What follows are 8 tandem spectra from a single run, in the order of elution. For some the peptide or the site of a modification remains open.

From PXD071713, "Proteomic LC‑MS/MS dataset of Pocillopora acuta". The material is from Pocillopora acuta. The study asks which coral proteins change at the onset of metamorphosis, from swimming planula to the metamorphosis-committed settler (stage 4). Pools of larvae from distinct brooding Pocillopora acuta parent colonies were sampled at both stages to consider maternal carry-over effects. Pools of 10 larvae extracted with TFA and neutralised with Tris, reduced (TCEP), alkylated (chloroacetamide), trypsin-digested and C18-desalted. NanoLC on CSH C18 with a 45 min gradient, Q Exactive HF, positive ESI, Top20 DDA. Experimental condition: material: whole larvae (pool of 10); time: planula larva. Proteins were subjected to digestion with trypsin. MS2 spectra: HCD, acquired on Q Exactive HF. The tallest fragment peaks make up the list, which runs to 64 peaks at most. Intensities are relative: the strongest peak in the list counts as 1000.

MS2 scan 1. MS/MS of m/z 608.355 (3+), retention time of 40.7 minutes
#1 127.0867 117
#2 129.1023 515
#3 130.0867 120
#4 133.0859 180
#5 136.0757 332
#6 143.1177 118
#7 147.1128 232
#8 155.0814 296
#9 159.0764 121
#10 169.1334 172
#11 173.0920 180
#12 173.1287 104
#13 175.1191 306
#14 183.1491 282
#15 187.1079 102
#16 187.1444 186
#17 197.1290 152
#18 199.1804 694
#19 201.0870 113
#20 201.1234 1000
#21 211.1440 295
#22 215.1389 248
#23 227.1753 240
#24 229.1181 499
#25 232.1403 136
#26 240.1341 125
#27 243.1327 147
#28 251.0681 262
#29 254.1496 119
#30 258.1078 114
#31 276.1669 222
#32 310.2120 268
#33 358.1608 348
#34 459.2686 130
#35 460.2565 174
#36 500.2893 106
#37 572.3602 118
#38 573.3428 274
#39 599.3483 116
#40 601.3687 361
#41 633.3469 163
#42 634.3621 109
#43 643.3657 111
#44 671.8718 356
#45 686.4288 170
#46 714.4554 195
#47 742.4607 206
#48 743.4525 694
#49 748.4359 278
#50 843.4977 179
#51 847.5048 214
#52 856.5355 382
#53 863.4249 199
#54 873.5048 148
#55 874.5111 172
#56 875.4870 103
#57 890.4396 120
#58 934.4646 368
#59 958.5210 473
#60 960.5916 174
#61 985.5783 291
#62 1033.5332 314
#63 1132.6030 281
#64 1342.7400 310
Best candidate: LLGPVPIVVATETHTFK with an M+1 precursor (confidence 0.99)
Intensity explained: 26% | Bonds covered: 7 of 16
Fragment assignments:
mz,ion
199.1804,a2
129.1023,y1-H2O
934.4646,y8
671.8718,y12²⁺
1033.5332,y9
1342.7400,y12
1132.6030,y10
310.2120,internal-VPI
227.1753,b2
147.1128,y1
863.4249,y7
130.0867,y1-NH3
254.1496,internal-GPV

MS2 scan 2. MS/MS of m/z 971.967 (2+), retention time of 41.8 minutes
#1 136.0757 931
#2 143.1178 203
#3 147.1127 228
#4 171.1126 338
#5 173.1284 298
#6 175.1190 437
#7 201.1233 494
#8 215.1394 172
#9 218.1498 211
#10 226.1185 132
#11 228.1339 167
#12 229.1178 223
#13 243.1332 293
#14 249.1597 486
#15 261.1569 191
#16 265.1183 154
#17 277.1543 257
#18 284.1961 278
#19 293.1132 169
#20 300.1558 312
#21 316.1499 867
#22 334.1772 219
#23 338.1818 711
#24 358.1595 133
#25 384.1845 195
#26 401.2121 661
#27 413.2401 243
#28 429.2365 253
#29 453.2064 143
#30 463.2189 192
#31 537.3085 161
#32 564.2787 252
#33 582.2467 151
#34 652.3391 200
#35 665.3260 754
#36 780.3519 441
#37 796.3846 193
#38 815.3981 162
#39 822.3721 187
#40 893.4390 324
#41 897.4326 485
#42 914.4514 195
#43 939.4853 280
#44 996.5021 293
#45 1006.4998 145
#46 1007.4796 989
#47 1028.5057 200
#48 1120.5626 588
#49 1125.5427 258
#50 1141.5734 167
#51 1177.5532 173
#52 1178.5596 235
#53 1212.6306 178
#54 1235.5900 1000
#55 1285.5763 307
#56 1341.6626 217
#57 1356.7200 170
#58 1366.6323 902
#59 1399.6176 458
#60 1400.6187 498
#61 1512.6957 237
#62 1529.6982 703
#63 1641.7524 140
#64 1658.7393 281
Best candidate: LGIEYMDINLDTYPER with an M+1 precursor (confidence 0.99)
Intensity explained: 55% | Bonds covered: 13 of 15
Fragment assignments:
mz,ion
1235.5900,y10
1007.4796,y8
136.0757,imm(Y)
1366.6323,y11
665.3260,y5
1529.6982,y12
401.2121,y3
1120.5626,y9
201.1233,internal-DI-CO
780.3519,y6
175.1190,y1
171.1126,b2
893.4390,y7
300.1558,internal-GIE
243.1332,internal-IE
1658.7393,y13
284.1961,b3
564.2787,y4
413.2401,b4
229.1178,internal-DI
143.1178,a2
384.1845,y3-NH3
463.2189,internal-GIEY
822.3721,b7
215.1394,internal-IE-CO
293.1132,internal-EY
228.1339,internal-IN
265.1183,internal-TY

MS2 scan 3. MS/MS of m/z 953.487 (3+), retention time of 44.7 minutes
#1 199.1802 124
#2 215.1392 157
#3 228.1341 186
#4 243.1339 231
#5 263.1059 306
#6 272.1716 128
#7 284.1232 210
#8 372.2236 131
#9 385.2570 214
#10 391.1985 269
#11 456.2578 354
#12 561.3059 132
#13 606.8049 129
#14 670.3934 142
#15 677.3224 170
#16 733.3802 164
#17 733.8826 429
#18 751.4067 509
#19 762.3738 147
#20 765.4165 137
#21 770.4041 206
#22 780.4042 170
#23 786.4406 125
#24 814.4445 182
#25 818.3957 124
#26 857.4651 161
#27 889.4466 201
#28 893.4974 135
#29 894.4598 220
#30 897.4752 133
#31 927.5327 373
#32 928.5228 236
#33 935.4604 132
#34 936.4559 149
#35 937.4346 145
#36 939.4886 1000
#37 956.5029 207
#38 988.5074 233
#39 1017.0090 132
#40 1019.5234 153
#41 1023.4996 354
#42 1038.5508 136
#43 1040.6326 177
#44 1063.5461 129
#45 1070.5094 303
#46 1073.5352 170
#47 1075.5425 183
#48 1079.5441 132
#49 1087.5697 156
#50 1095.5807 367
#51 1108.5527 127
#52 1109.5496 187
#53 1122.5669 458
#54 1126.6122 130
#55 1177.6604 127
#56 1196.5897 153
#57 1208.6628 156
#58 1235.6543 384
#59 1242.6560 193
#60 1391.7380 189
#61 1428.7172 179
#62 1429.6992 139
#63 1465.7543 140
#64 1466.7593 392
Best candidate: LEAAADKAGGGEPADLGVIVEEYDQVLK with an M+1 precursor (confidence 0.90)
Intensity explained: 23% | Bonds covered: 11 of 27
Fragment assignments:
mz,ion
1122.5669,y9
1235.6543,y10
1023.4996,y8
1070.5094,b12
243.1339,b2
894.4598,y7
284.1232,internal-GEP
770.4041,b8
1391.7380,y12
677.3224,b15²⁺
215.1392,a2
762.3738,b17²⁺
765.4165,y6

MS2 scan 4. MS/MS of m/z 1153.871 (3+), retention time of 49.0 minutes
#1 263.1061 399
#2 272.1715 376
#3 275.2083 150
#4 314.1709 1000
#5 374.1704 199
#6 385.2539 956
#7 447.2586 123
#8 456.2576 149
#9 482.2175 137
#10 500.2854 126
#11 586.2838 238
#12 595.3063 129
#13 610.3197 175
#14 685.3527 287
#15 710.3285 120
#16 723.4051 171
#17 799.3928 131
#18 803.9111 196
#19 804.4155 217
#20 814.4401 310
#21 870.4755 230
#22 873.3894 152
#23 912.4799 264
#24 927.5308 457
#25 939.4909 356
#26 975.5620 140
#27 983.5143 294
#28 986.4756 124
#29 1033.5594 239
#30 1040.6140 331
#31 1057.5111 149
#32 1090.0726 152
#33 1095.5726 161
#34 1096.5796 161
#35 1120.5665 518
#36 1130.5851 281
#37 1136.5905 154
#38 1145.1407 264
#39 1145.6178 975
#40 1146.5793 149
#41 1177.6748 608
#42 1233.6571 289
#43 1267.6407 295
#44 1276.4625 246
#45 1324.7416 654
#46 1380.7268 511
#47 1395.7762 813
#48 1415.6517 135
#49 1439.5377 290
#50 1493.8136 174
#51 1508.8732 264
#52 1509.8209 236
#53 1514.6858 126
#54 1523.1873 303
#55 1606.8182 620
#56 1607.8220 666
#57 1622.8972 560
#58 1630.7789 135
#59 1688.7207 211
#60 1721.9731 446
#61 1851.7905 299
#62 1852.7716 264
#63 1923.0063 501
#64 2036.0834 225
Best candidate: VVDVPQYEHFDDDEYPEFLSYFLYGDKK with an M+2 precursor (confidence 0.90)
Intensity explained: 31% | Bonds covered: 12 of 27
Fragment assignments:
mz,ion
314.1709,b3
1607.8220,y13+i
1606.8182,y13
1120.5665,y9
1380.7268,y11
1523.1873,y24²⁺
1851.7905,b15
1233.6571,y10
870.4755,y7
804.4155,y13²⁺+i
1688.7207,b14
374.1704,internal-PEF
803.9111,y13²⁺
610.3197,y5
723.4051,y6
275.2083,y2
1415.6517,b23-H2O²⁺
1514.6858,y24-NH3²⁺
447.2586,y4

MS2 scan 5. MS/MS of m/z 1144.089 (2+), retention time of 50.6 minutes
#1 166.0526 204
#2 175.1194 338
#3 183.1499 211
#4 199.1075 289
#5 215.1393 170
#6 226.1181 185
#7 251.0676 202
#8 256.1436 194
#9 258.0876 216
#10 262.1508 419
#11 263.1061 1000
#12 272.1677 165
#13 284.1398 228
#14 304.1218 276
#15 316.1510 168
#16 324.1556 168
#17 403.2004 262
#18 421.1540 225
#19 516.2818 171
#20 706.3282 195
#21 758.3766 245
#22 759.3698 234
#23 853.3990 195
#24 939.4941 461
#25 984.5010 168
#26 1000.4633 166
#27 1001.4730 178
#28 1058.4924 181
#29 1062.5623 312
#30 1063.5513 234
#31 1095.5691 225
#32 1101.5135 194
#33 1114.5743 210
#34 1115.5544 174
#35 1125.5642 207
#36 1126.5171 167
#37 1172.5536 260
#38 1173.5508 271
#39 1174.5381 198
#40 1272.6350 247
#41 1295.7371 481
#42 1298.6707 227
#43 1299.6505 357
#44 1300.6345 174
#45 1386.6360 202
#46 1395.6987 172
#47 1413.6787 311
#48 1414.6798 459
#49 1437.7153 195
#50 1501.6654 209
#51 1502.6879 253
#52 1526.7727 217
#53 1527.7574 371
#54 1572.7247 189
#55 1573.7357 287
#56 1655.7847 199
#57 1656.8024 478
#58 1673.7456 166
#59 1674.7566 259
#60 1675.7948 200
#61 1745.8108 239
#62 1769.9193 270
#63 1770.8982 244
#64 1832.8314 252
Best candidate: ITGMLLEIDNAELLHMLDSR with an M+3 precursor (confidence 0.65); alternatively ITGMLLEIDN(+0.98)AELLHMLDSR with an M+2 precursor (confidence 0.35)
Fragment assignments for the first candidate:
mz,ion
1414.6798,y12+i
262.1508,y2
175.1194,y1
1413.6787,y12
403.2004,b4
1298.6707,y11
1095.5691,y9-H2O
1526.7727,y13
1655.7847,y14
1300.6345,b12
1395.6987,b13-H2O
516.2818,b5
215.1393,b2

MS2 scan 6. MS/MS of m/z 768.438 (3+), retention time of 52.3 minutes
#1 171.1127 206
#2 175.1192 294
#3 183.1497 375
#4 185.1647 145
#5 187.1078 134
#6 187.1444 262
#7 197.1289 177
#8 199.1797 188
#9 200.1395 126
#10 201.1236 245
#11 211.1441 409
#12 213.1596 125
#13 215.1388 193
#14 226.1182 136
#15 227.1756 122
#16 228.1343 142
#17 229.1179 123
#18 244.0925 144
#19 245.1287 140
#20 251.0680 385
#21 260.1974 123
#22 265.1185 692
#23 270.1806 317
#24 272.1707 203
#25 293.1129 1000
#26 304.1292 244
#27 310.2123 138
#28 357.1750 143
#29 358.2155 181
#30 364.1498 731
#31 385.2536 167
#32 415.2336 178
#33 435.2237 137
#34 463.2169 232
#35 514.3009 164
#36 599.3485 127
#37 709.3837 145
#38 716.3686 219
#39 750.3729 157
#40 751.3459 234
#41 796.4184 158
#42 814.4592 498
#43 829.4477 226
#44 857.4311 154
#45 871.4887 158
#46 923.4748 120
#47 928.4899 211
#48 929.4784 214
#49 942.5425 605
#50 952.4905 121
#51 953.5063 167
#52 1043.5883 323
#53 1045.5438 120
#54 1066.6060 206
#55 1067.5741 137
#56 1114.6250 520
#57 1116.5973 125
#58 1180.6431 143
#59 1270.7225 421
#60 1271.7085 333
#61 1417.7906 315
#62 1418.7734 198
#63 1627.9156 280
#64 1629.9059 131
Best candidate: YEAVVLPLFGVATPFHISTIK with an M+1 precursor (confidence 0.99)
Intensity explained: 45% | Bonds covered: 10 of 20
Fragment assignments:
mz,ion
293.1129,b2
364.1498,b3
265.1185,a2
942.5425,y8
1114.6250,y10
814.4592,y15²⁺
1270.7225,y12
1043.5883,y9
270.1806,internal-AVV
1417.7906,y13
1627.9156,y15
463.2169,b4
415.2336,internal-PLFG
514.3009,internal-PLFGV
709.3837,y13²⁺
228.1343,internal-GVA
310.2123,internal-VLP
435.2237,a4
260.1974,y2

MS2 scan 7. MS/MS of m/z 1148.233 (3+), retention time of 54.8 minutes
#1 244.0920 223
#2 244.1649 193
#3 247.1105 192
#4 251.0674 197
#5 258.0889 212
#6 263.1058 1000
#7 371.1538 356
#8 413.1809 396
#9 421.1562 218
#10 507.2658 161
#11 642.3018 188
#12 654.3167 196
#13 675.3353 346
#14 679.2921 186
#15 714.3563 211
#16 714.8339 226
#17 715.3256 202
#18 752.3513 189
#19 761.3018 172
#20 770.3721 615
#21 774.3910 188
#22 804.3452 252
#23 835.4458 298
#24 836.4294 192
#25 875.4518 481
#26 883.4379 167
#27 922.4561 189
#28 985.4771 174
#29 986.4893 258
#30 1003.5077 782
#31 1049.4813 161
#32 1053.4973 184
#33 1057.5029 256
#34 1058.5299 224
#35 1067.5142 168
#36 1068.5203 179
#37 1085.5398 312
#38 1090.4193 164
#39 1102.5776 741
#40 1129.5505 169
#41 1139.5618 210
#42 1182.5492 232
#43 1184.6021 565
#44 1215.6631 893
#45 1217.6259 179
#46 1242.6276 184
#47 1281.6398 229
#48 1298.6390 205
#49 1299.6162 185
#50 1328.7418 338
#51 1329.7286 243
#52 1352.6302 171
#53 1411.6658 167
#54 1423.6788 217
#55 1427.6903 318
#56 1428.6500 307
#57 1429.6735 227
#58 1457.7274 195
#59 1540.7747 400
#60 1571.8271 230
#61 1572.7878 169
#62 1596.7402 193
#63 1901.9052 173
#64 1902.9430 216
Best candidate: HQLQSLQSYVNELSDQNEILVQTVEELER with an M+1 precursor (confidence 0.30); alternatively HQLQSLQSYVNELSDQ(+0.98)NEILVQTVEELER (confidence 0.30); alternatively HQLQSLQSYVNELSDQN(+0.98)EILVQTVEELER (confidence 0.30)
Fragment assignments for the first candidate:
mz,ion
1215.6631,y10
1003.5077,y8
1102.5776,y9
1184.6021,b10
875.4518,y7
1540.7747,b13
675.3353,y5
1328.7418,y11
1427.6903,b12
1085.5398,b9
835.4458,b7
986.4893,y8-NH3
1057.5029,b18²⁺
1571.8271,y13
1281.6398,b11-NH3
244.0920,internal-NE
714.3563,b12²⁺
1298.6390,b11
922.4561,b8
774.3910,y6
1068.5203,b9-NH3
985.4771,y8-H2O
1129.5505,y19²⁺
1067.5142,b9-H2O
507.2658,b4

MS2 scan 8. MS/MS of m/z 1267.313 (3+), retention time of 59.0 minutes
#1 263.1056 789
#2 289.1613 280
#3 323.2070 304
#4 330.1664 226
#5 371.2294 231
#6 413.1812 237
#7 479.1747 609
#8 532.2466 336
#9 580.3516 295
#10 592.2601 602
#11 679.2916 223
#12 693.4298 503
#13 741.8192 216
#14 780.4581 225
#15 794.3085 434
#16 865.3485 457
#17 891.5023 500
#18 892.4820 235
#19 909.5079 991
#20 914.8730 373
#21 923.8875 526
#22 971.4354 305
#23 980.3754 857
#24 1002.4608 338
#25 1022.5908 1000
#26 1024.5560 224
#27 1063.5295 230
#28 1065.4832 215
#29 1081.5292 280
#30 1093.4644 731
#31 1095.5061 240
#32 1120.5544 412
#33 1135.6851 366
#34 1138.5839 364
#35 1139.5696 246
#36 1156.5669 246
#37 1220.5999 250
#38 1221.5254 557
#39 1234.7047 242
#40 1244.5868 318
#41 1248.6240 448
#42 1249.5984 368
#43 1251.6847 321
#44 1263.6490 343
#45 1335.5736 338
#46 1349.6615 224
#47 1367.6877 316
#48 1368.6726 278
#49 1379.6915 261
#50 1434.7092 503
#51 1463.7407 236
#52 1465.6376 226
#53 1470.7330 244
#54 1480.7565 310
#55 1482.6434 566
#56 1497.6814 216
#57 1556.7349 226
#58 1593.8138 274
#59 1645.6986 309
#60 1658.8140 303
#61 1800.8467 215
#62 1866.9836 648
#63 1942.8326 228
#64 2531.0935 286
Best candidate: GTVLLDM(+15.99)NANNLSQIADLVLDDLVNKNQLDQDNR with an M+2 precursor (confidence 0.30); alternatively GTVLLDM(+15.99)NAN(+0.98)NLSQIADLVLDDLVNKNQLDQDNR with an M+1 precursor (confidence 0.15); alternatively GTVLLDM(+15.99)NANN(+0.98)LSQIADLVLDDLVNKNQLDQDNR with an M+1 precursor (confidence 0.10)
Fragment assignments for the first candidate:
mz,ion
1263.6490,y22²⁺
1002.4608,y8
532.2466,y4
1244.5868,y10
289.1613,y2
371.2294,b4